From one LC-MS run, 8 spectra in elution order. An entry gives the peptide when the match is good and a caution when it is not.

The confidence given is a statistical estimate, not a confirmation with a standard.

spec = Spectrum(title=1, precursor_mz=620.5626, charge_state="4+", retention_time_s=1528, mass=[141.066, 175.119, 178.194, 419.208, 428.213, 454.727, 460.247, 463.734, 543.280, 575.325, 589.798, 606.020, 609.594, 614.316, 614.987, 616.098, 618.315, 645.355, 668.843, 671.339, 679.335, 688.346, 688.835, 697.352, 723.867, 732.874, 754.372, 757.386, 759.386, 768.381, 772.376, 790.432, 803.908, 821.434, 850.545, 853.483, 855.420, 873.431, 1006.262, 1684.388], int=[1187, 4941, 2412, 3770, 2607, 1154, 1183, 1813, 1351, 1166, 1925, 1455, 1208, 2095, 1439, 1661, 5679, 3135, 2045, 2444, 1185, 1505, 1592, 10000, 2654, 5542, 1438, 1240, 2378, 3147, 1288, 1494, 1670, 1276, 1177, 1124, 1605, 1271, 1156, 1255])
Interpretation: GEK(me2)EAAGTTAAAGTGGTTEQPPRHR
Assignment confidence: 85%
Precursor mass error: +0.1 ppm
Explained intensity: 73%
Measured neutral mass: 2478.221 Da
Order not fixed by the main ion series: G1-A5, G16-T18, Q20-H24
Peak identities: y13(2+) at 697.35; y11(2+) at 618.32; y14(2+) at 732.87; y1 at 175.12; y15(2+) at 768.38; y5-NH3 at 645.36; y14-H2O(2+) at 723.87; b9-H2O(2+) at 428.21; b7 at 671.34; y15-H2O(2+) at 759.39; b6 at 614.32; y12(2+) at 668.84; y10(2+) at 589.80; b10-H2O(2+) at 463.73; y16(2+) at 803.91; b9-H2O at 855.42; y13-NH3(2+) at 688.84; y13-H2O(2+) at 688.35; y6 at 790.43; b8-H2O at 754.37; b5 at 543.28; b8 at 772.38; b9 at 873.43; y7(2+) at 460.25

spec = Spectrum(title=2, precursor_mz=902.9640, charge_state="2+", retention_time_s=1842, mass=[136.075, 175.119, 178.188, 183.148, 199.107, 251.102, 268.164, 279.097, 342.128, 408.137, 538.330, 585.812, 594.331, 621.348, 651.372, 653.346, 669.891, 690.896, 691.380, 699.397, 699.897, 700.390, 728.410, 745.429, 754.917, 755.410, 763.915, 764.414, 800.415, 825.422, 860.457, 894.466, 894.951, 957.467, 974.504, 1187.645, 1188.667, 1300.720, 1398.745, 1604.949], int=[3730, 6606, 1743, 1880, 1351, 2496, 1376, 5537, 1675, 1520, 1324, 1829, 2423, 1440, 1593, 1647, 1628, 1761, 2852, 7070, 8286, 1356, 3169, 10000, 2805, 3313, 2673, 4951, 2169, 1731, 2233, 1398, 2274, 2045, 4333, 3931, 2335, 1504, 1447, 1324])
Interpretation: YDEPLGK(me2)NDGSVNGK(me2)R
Assignment confidence: 90%
Precursor mass error: +1.1 ppm
Explained intensity: 72%
Measured neutral mass: 1803.913 Da
Order not fixed by the main ion series: Y1-D2, G6-K7, G10-K15
Peak identities: y7 at 745.43; y13(2+) iso1 at 699.90; y13(2+) at 699.40; y1 at 175.12; b2 at 279.10; y9 at 974.50; y11 at 1187.65; imm. Y at 136.08; y14-NH3(2+) at 755.41; y7-NH3 at 728.41; y14-H2O(2+) at 754.92; y14(2+) at 763.92; a2 at 251.10; y11(2+) at 594.33; y8 at 860.46; y9-NH3 at 957.47; y11-NH3(2+) at 585.81; y13-NH3(2+) at 690.90; int. DEP at 342.13; b3 at 408.14; y12 at 1300.72; precursor-NH3(2+) at 894.47; int. PLG at 268.16; int. PLGK(me2)N at 538.33

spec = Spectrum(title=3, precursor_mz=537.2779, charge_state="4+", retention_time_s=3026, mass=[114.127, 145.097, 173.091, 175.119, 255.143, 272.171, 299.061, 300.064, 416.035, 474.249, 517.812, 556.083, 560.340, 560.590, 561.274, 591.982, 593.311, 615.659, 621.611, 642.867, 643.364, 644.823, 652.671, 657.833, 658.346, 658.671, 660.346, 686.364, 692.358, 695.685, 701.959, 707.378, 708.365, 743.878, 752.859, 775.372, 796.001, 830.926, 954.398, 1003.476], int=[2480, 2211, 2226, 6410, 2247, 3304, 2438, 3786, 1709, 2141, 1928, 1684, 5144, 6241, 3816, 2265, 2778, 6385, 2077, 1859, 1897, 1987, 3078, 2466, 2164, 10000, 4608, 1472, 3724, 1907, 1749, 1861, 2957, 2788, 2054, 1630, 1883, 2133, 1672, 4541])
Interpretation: ATEALK(me2)SEEK(me2)PMDVSAMPR
Assignment confidence: 90%
Precursor mass error: +0.7 ppm
Explained intensity: 55%
Measured neutral mass: 2145.082 Da
Order not fixed by the main ion series: S7-E8, E9-K10, P11-M12, A16-M17
Peak identities: y17(3+) at 658.67; y1 at 175.12; y16(3+) at 615.66; y6 at 660.35; y9 at 1003.48; y5 at 561.27; y18(3+) at 692.36; y2 at 272.17; b13(2+) at 743.88; y15(3+) at 591.98; y2-NH3 at 255.14; b2 at 173.09; a2 at 145.10; y4 at 474.25; y14(2+) at 830.93; y13(2+) at 752.86; y11(2+) at 644.82; y7 at 775.37; b12(2+) at 686.36

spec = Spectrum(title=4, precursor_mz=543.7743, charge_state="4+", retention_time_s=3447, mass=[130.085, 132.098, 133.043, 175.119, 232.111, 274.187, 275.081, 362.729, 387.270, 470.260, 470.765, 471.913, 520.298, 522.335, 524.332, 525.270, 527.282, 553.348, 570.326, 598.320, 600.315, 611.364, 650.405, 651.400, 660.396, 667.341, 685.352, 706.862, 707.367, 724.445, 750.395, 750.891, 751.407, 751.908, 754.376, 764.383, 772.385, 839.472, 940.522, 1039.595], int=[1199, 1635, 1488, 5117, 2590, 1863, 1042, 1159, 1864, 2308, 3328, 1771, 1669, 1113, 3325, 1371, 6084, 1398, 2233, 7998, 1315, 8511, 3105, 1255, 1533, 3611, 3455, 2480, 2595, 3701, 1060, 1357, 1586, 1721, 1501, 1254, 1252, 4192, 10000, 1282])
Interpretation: K(me2)PTDGASSSNC(cam)VTDISHLVR
Assignment confidence: 75%
Lower-ranked matches: (me2)-KPTDGASSSNC(cam)VTDISHLVR, 10%
The fragments leave the site open.
Measured neutral mass: 2171.068 Da
Peak identities (first sequence): y8 at 940.52; y5 at 611.36; b6 at 598.32; b5 at 527.28; y1 at 175.12; y7 at 839.47; y6 at 724.45; b7-H2O at 667.34; b7 at 685.35; y8(2+) at 470.77; y4 at 524.33; b4 at 470.26; a6 at 570.33; y3 at 387.27; y2 at 274.19; y9(2+) at 520.30; b8-H2O at 754.38; imm. C(cam) at 133.04; y10(2+) at 600.32; y9 at 1039.60; b8 at 772.39; y6(2+) at 362.73; int. NC(cam) at 275.08

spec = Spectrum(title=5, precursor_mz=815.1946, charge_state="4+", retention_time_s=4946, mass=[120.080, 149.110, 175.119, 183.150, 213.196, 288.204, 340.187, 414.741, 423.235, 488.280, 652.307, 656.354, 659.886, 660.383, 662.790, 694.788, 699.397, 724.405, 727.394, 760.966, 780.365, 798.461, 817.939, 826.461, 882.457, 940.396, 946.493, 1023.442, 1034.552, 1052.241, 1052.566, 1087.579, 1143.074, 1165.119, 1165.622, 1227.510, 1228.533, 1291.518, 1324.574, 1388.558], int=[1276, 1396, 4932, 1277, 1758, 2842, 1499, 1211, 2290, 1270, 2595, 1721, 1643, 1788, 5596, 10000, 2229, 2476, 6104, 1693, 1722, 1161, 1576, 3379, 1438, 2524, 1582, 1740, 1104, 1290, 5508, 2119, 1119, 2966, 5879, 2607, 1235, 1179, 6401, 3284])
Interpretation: (me2+4)-AASSYSAK(me2+4)VPLEVQEADEAK(me2+4)LQQTEAELR
Assignment confidence: 40%
Measured neutral mass: 3256.749 Da
Peak identities: y20(2+) iso1 at 1165.62; y1 at 175.12; y20(2+) at 1165.12; y2 at 288.20; y12(2+) at 724.41; y9 at 1087.58; y11(2+) iso1 at 660.38; y11(2+) at 659.89; y28(3+) at 1052.24; y4 at 488.28

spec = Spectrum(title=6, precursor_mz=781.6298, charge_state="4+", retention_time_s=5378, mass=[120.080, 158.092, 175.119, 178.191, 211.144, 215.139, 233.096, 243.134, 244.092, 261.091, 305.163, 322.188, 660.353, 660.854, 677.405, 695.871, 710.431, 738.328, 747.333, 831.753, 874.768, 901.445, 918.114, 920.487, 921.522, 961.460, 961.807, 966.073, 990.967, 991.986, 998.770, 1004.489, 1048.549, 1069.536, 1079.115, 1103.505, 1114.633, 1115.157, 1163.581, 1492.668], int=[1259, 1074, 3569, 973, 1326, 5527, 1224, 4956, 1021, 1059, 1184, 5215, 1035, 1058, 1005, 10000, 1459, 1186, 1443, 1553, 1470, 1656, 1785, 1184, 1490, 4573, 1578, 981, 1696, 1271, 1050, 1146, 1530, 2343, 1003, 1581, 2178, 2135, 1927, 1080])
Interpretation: LEMEENQLK(me2)SEMQDAK(me2)DQNELLEFR
Assignment confidence: 35%
Measured neutral mass: 3122.490 Da
Peak identities: y11(2+) at 695.87; a2 at 215.14; y2 at 322.19; b2 at 243.13; y1 at 175.12; y9 at 1163.58; y16(2+) at 990.97; y8 at 1048.55; imm. F at 120.08; int. EM-CO at 233.10; y2-NH3 at 305.16; y7 at 920.49; y1-NH3 at 158.09; int. EM at 261.09; y10(2+) iso1 at 660.85; y10(2+) at 660.35; int. EN at 244.09; y5 at 677.41

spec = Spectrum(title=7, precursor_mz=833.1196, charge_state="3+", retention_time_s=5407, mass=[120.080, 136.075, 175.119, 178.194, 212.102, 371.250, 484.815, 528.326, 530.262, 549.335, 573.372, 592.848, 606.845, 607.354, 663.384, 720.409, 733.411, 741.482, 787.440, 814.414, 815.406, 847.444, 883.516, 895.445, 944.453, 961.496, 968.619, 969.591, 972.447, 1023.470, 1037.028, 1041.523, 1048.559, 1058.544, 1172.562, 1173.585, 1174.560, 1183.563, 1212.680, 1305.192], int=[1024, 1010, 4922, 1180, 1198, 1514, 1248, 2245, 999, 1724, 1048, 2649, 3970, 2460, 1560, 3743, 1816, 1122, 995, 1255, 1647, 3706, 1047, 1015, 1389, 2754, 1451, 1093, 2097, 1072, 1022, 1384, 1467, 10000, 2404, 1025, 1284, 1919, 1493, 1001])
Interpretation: DGIADVK(me2)K(me2)SLELNPNNC(cam)TALLR
Assignment confidence: 35%
Measured neutral mass: 2496.337 Da
Peak identities: y9 at 1058.54; y1 at 175.12; b11(2+) at 606.85; b13(2+) at 720.41; y7 at 847.44; y8 at 961.50; y10 at 1172.56; y6 at 733.41; b12(2+) at 663.38; b11 at 1212.68; y8-NH3 at 944.45; y9-NH3 at 1041.52; int. NP at 212.10; y5 at 573.37; b8 at 883.52

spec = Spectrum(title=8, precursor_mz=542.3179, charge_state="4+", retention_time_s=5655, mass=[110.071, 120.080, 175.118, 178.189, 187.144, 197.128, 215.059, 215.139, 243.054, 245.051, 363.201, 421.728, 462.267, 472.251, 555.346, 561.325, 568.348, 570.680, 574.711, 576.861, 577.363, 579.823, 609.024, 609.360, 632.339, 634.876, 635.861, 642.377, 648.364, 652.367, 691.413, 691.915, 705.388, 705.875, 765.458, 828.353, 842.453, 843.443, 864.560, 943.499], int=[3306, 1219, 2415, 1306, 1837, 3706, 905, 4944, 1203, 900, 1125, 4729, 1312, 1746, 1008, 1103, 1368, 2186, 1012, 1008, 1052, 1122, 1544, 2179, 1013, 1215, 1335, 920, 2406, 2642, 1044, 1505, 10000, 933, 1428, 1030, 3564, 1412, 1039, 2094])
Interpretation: no confident match
Measured neutral mass: 2165.242 Da

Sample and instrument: Sample organism: Mus musculus. Protease used: trypsin. Fragment spectra were generated by HCD and measured on LTQ Orbitrap.